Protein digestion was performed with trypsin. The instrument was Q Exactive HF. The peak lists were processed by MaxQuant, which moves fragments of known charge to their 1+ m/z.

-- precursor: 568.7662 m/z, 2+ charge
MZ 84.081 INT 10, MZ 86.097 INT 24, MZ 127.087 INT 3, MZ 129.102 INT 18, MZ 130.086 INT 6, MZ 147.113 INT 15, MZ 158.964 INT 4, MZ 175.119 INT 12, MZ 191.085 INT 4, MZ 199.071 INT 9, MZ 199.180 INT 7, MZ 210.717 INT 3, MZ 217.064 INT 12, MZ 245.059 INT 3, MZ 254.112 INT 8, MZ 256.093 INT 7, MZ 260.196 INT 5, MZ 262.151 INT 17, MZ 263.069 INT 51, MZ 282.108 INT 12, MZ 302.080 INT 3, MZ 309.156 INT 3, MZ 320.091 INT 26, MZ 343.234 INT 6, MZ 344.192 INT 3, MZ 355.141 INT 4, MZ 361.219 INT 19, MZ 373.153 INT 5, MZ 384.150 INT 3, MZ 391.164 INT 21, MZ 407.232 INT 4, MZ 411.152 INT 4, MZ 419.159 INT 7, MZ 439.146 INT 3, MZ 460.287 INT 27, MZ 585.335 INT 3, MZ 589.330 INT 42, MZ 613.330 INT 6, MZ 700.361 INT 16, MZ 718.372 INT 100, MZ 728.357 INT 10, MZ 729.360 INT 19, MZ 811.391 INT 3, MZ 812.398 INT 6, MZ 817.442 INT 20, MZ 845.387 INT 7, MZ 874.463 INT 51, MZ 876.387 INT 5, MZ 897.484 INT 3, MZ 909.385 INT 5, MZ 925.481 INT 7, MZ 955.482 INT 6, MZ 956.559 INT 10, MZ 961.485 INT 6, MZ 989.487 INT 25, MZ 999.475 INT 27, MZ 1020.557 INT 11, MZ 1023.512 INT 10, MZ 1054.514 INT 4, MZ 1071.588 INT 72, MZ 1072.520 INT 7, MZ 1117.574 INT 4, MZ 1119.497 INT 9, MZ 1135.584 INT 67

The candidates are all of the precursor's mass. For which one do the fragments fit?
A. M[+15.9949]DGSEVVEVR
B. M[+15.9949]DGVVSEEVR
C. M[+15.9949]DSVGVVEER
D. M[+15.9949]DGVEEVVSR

D

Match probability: 99%
Annotation: y1 (175.119), b2-CH4SO (199.071), b2-H2O (245.059), b3-CH4SO (256.093), y2 (262.151), b2 (263.069), b3-H2O (302.080), b3 (320.091), y3-NH3 (344.192), y3 (361.219), a4 (391.164), b4 (419.159), y4 (460.287), y5 (589.330), y6-H2O (700.361), y6 (718.372), y7 (817.442), y8 (874.463), y9 (989.487)